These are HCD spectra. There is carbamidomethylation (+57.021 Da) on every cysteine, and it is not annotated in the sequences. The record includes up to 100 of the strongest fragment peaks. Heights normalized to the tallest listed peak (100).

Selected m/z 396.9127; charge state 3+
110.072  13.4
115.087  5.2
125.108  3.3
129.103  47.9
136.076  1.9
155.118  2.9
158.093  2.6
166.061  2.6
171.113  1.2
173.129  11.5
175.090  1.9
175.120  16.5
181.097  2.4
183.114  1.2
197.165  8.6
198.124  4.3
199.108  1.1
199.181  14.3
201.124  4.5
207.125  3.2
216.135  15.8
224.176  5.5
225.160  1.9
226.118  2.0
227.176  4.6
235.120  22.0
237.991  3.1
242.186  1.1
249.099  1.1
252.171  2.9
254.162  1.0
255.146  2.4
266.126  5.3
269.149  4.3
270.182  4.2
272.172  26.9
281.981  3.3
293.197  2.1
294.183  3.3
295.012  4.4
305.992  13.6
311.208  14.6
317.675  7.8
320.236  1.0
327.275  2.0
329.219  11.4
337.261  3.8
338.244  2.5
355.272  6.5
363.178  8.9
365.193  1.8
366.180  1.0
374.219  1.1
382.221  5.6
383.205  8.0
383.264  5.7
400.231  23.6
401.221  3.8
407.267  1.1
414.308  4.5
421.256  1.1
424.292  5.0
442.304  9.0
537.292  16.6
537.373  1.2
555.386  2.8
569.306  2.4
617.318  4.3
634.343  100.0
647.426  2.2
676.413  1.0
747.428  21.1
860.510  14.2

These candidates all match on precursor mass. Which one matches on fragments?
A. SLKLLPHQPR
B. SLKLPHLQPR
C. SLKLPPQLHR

It's A: SLKLLPHQPR.

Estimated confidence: high, 99%
Assignments:
  175.120 y1+
  272.172 y2+
  400.231 y3+
  537.292 y4+
  269.149 y4++
  634.343 y5+
  317.675 y5++
  747.428 y6+
  374.219 y6++
  860.510 y7+
  201.124 b2+
  329.219 b3+
  442.304 b4+
  555.386 b5+
  158.093 y1-NH3+
  254.162 y2-H2O+
  255.146 y2-NH3+
  382.221 y3-H2O+
  383.205 y3-NH3+
  617.318 y5-NH3+
  183.114 b2-H2O+
  311.208 b3-H2O+
  424.292 b4-H2O+
  537.373 b5-H2O+
  173.129 a2+
  414.308 a4+
  198.124 internal-QP-CO
  199.181 internal-LL-CO
  207.125 internal-PH-CO
  226.118 internal-QP
  227.176 internal-LL
  235.120 internal-PH
  242.186 internal-LK
  266.126 internal-HQ
  355.272 internal-LKL
  363.178 internal-PHQ
  110.072 Imm-H